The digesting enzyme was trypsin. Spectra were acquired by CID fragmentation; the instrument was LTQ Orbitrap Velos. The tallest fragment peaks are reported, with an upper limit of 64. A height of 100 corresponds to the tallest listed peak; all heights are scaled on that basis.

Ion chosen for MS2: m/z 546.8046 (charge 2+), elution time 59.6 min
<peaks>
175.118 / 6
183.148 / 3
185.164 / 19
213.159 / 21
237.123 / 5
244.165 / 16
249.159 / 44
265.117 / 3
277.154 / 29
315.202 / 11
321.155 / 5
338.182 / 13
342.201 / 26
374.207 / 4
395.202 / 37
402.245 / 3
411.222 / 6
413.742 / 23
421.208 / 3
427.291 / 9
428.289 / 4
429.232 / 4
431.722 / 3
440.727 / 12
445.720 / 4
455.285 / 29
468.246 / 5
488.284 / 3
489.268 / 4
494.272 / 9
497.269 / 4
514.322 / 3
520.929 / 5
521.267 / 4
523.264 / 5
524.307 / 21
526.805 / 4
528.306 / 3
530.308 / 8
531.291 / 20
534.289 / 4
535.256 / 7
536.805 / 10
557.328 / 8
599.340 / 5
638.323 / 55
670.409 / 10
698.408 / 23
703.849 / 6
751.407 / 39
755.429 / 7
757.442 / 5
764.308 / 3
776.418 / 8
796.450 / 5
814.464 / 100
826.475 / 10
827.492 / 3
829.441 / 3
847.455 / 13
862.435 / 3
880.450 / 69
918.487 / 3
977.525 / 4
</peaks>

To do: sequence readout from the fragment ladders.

Neutral precursor mass: 1091.595 Da, from m/z 546.8046 at charge 2+.

Stepping through the y ions from the C-terminus, beginning from water plus a proton (19.018):
y1 175.118: +156.100 = R
y2 338.182: +163.064 = Y
y3 395.202: +57.020 = G
y4 494.272: +99.070 = V
y6 638.323: +144.051 = a gap, perhaps G + S
y7 751.407: +113.084 = L/I
y8 880.450: +129.043 = E
Mass difference, last y ion to MH+: 212.15 = a gap, perhaps L/I + V

b ions: N-terminus first, starting mass one proton (1.007):
b2 213.159: +212.152 = a gap, perhaps L/I + V
b3 342.201: +129.042 = E
b4 455.285: +113.084 = L/I
b6 599.340: +144.055 = a gap, perhaps G + S
b7 698.408: +99.068 = V
b8 755.429: +57.021 = G
b9 918.487: +163.058 = Y
Remainder from the last b ion to MH+ minus water: 156.10 = R

Putting the steps together: [212.152 Da]EL[144.055 Da]VGYR. This is not a full sequence. L is written for L/I.

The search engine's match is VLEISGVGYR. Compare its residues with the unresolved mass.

212.152: VL, 212.152 by calculation
144.055: SG, 144.053 by calculation
The peptide's calculated mass is 1091.598 Da.

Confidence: confident
Peak identities: 175.12 y1; 185.16 a2; 213.16 b2; 321.16 y2-17; 338.18 y2; 342.20 b3; 395.20 y3; 427.29 a4; 431.72 y8-18^2+; 440.73 y8^2+; 455.29 b4; 494.27 y4; 497.27 y9^2+; 524.31 b5-18; 599.34 b6; 638.32 y6; 670.41 a7; 698.41 b7; 751.41 y7; 755.43 b8; 862.44 y8-18; 880.45 y8; 918.49 b9